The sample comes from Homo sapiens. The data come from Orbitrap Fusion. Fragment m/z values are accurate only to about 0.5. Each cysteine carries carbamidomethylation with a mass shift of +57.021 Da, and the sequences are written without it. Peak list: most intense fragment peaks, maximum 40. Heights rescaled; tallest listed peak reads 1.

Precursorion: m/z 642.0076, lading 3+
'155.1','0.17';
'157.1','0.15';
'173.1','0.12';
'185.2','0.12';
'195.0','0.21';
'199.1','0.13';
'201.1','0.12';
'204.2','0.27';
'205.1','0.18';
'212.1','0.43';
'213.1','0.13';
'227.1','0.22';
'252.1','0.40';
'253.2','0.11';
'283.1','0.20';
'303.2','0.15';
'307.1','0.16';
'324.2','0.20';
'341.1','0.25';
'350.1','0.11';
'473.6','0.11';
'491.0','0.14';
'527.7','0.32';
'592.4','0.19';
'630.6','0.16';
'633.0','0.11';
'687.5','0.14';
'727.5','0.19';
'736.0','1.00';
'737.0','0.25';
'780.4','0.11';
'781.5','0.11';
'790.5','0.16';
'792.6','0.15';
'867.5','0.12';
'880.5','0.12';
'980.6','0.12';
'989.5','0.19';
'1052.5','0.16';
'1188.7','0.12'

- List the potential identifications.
  1. NPELPNAAQAQK[Label:13C(6)15N(2)]EEQLK[Label:13C(6)15N(2)]	very strong

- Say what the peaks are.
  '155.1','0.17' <y1>;
'157.1','0.15' <?>;
'173.1','0.12' <?>;
'185.2','0.12' <?>;
'195.0','0.21' <b2-NH3>;
'199.1','0.13' <?>;
'201.1','0.12' <?>;
'204.2','0.27' <?>;
'205.1','0.18' <?>;
'212.1','0.43' <b2>;
'213.1','0.13' <?>;
'227.1','0.22' <?>;
'252.1','0.40' <?>;
'253.2','0.11' <?>;
'283.1','0.20' <?>;
'303.2','0.15' <?>;
'307.1','0.16' <?>;
'324.2','0.20' <b3-NH3>;
'341.1','0.25' <b3>;
'350.1','0.11' <?>;
'473.6','0.11' <?>;
'491.0','0.14' <y13(3+)>;
'527.7','0.32' <?>;
'592.4','0.19' <?>;
'630.6','0.16' <y11(2+)>;
'633.0','0.11' <?>;
'687.5','0.14' <y12(2+)>;
'727.5','0.19' <?>;
'736.0','1.00' <y13(2+)>;
'737.0','0.25' <?>;
'780.4','0.11' <?>;
'781.5','0.11' <?>;
'790.5','0.16' <y6>;
'792.6','0.15' <y14(2+)>;
'867.5','0.12' <?>;
'880.5','0.12' <?>;
'980.6','0.12' <?>;
'989.5','0.19' <y8>;
'1052.5','0.16' <?>;
'1188.7','0.12' <y10>

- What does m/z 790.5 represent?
  Peak m/z 790.5 -> y6: the last 6 residues (KEEQLK), charge 1+.

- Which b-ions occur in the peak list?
  b2 and b3.

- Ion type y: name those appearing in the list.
  y1, y6, y8, y10, y11, y12, y13 and y14.